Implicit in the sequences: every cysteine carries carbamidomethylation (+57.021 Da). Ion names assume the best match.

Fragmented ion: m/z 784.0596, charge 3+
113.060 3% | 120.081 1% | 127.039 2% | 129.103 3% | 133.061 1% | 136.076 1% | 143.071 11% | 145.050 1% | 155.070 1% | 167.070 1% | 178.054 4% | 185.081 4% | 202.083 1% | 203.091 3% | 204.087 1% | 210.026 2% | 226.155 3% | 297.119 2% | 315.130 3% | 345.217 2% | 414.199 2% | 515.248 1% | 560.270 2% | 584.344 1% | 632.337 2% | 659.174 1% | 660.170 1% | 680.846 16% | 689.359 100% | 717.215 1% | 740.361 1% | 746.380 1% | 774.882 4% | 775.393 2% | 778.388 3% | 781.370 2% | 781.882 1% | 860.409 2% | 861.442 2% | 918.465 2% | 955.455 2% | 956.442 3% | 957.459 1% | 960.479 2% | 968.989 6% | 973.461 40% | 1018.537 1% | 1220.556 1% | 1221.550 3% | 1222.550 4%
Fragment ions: y1 (133.061), y12++ (689.359), y15++ (861.442), y16++ (918.465), y17++ (968.989), y20+++ (746.380), b3 (315.130), b4 (414.199), b5 (515.248), b9 (973.461), y12-NH3++ (680.846), y17-NH3++ (960.479), b3-H2O (297.119), b7-NH3 (740.361), b9-H2O (955.455), b9-NH3 (956.442), p-NH3+++ (778.388), int(SN) (202.083), F immonium (120.081)
Plausible peptides:
#1 (+42.01)-ASNVTNKTDPRSMNSRVFIGN, high, 90%
Mass error: +3.2 ppm | Cleavages seen: 7 of 20 | Source protein: Heterogeneous nuclear ribonucleoproteins C1/C2 (HNRNPC, P07910)

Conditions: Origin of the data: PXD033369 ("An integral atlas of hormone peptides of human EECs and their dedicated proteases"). organism=Homo sapiens. Conditions of this sample: genotype: wild type. Note that the peptides were measured with no protease digestion. Instrument used: Orbitrap Exploris 480.